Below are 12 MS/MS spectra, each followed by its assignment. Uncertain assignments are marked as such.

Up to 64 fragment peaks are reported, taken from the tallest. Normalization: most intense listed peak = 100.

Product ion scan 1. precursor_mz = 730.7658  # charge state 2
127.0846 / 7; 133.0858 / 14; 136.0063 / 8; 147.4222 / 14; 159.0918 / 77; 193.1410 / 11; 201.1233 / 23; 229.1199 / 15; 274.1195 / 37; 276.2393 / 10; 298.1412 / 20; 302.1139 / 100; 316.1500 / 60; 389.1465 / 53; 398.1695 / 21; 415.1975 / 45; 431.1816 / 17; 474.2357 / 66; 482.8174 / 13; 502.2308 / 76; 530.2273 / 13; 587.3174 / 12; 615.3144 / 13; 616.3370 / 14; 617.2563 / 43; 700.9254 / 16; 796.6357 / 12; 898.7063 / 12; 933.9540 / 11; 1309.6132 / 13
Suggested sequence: no reliable match

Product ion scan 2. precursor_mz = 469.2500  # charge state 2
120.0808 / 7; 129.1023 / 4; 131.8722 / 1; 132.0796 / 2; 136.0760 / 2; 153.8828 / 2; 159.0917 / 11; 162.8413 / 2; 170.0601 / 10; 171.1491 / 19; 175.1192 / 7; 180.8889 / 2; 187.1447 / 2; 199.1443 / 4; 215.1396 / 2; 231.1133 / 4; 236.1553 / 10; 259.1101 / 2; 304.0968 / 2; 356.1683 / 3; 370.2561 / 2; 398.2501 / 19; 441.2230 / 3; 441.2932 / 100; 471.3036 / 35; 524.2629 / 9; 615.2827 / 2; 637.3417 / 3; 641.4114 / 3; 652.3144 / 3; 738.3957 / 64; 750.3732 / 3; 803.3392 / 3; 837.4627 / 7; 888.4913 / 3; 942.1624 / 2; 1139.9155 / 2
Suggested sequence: no reliable match

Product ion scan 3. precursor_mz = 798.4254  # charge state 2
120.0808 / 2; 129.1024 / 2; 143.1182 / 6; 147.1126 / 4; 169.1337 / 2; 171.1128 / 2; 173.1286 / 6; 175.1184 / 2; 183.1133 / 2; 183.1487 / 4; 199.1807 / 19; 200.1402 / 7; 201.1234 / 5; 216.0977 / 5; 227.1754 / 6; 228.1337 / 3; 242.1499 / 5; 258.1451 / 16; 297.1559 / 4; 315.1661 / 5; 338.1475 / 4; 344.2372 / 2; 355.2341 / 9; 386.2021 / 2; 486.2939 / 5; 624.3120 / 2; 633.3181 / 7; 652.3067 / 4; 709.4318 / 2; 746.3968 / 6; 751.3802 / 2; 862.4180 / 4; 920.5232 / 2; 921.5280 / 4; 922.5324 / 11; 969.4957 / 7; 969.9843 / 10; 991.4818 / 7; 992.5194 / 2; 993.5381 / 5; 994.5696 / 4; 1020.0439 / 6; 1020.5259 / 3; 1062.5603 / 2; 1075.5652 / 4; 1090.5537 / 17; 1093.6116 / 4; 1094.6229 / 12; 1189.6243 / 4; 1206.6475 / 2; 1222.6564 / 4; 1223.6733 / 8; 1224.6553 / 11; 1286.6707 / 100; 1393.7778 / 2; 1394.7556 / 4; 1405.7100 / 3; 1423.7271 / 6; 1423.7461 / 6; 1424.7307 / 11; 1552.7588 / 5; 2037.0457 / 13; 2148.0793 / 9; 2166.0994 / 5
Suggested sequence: no confident match

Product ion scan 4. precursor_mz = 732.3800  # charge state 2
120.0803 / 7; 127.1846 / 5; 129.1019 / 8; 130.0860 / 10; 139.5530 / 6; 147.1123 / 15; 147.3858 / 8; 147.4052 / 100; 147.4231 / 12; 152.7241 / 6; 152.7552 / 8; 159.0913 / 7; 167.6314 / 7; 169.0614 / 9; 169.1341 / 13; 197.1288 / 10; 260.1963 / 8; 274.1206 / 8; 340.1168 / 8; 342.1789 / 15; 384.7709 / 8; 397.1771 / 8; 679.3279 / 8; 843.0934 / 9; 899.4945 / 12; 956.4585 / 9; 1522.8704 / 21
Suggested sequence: unknown

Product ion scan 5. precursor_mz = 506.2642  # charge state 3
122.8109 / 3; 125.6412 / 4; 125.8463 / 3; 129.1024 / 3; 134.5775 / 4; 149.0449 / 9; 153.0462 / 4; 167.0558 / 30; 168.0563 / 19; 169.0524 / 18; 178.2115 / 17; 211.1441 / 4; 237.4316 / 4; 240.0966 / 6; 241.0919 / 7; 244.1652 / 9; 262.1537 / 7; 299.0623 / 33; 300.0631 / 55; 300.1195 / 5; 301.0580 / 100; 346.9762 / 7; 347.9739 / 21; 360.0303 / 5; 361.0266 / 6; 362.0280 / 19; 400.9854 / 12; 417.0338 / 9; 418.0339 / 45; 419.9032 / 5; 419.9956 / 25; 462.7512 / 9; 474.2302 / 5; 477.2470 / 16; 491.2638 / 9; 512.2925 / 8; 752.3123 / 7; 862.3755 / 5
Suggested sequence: none found

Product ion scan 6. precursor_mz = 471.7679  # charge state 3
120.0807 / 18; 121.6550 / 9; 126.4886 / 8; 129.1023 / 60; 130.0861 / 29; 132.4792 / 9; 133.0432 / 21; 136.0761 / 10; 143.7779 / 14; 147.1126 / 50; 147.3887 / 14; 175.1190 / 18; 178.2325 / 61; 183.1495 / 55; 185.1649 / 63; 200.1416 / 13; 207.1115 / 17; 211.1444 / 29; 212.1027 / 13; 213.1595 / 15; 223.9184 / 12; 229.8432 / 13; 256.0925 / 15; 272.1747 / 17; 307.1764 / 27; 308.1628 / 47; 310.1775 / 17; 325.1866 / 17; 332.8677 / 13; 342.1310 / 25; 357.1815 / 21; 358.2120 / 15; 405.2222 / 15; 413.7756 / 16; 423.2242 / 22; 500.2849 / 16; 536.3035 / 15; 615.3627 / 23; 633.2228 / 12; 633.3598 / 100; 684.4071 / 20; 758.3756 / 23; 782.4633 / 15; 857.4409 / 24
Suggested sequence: no peptide assigned

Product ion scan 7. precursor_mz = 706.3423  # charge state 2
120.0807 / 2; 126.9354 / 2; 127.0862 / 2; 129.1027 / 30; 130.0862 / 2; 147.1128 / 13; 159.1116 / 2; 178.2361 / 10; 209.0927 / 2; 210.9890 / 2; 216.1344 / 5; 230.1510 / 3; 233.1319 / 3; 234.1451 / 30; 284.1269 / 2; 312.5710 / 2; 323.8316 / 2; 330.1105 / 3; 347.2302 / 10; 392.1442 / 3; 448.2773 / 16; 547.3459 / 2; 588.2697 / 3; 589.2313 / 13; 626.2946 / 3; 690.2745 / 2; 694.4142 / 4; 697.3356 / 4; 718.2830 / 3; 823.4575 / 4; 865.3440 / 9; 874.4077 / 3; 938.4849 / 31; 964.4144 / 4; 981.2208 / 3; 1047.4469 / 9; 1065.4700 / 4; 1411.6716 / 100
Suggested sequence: no peptide assigned

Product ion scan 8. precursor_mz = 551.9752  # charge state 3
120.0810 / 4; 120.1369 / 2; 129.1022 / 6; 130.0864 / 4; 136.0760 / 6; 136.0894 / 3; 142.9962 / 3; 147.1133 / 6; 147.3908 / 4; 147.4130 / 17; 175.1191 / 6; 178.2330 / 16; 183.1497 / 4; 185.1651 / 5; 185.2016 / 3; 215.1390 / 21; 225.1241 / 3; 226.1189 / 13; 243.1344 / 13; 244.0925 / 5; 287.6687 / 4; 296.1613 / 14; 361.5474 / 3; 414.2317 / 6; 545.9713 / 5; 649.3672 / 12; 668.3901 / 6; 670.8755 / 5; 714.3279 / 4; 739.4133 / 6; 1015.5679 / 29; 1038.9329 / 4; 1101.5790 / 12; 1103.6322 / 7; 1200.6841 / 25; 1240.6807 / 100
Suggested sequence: unknown

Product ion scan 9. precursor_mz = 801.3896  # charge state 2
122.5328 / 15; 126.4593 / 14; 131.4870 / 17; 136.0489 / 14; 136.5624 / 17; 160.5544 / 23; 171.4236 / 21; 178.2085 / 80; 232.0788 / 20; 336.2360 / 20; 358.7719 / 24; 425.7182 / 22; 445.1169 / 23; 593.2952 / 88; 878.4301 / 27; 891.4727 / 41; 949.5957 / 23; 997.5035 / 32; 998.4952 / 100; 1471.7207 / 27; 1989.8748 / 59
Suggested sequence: unidentified

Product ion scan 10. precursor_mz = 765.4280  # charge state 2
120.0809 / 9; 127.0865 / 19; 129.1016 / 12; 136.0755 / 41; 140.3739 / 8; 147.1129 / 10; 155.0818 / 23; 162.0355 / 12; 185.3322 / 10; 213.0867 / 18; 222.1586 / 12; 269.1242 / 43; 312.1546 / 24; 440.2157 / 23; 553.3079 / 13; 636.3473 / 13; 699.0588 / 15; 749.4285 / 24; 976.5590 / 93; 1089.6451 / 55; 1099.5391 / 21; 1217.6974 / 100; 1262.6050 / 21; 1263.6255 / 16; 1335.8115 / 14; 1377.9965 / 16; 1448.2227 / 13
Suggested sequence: DPVQLNLLYVQAR selected as M+1
Confidence in the match: fairly high
Peak annotations:
- immonium Y, 136.0755
- b2, 213.0867
- b3, 312.1546
- b4, 440.2157
- b5, 553.3079
- y5, 636.3473
- y6, 749.4285
- y8, 976.5590
- y9, 1089.6451
- y10, 1217.6974

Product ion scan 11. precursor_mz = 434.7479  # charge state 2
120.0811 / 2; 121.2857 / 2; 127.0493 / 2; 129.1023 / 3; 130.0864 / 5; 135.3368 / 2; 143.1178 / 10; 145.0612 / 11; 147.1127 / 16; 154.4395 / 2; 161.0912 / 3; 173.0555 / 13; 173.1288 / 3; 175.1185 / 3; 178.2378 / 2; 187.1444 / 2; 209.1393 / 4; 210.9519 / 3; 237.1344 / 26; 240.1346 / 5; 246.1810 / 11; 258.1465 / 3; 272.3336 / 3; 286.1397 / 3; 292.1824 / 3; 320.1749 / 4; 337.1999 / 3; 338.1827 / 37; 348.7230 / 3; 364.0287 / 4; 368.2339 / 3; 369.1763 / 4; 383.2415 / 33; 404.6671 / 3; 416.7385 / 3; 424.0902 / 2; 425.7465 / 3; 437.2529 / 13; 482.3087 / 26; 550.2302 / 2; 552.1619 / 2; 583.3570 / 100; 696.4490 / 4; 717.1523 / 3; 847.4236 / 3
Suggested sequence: unidentified

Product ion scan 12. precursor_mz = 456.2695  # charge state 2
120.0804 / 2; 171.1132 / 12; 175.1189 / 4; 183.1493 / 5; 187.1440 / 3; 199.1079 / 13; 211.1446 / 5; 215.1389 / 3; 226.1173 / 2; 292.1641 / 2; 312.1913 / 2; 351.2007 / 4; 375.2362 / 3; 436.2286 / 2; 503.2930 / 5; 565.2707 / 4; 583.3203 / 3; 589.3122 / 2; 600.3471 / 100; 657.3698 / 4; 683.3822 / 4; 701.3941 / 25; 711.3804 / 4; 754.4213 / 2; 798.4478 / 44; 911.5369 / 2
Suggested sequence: IPTPQSIR
Confidence in the match: fairly high
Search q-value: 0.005
Peak annotations:
- PT-CO internal, 171.1132
- y1, 175.1189
- a2, 183.1493
- PT internal, 199.1079
- b2, 211.1446
- PQ internal, 226.1173
- y5-NH3^2, 292.1641
- b3, 312.1913
- y6^2, 351.2007
- y3, 375.2362
- y4, 503.2930
- y5-NH3, 583.3203
- y5, 600.3471
- y6-H2O, 683.3822
- y6, 701.3941
- y7, 798.4478
- precursor, 911.5369

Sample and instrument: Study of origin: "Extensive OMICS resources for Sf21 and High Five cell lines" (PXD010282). The study's record names Spodoptera frugiperda and Trichoplusia ni. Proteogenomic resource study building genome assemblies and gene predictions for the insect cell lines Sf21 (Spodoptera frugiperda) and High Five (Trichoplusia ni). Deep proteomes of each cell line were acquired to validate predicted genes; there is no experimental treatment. The proteins were cleaved with trypsin. Fragments with a clear isotope pattern were recalculated as singly charged ions.